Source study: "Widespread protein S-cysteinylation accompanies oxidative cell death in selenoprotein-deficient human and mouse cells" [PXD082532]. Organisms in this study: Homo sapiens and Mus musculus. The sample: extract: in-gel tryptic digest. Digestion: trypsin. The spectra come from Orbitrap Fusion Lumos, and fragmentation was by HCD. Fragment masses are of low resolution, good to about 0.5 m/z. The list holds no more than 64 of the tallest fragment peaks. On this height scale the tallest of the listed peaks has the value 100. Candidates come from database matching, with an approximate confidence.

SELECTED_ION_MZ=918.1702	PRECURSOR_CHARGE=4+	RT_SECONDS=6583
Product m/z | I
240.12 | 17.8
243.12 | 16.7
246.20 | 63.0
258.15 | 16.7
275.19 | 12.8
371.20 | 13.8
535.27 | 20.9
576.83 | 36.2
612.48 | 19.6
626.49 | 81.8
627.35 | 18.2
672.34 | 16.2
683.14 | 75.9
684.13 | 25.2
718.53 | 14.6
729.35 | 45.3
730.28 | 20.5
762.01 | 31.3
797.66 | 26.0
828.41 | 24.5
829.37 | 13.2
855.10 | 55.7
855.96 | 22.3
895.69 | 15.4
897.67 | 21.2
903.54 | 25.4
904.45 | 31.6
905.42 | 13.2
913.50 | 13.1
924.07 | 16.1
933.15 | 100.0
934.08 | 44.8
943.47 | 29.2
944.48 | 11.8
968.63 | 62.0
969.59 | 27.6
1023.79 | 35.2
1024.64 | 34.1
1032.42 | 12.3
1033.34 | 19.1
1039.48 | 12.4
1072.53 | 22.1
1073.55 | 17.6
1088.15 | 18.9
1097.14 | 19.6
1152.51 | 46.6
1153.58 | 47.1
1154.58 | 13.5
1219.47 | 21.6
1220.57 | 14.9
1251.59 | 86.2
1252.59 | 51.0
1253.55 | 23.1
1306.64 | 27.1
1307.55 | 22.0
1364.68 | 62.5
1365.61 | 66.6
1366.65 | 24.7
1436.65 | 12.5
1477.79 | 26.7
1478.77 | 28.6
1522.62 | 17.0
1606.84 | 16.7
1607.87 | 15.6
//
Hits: unidentified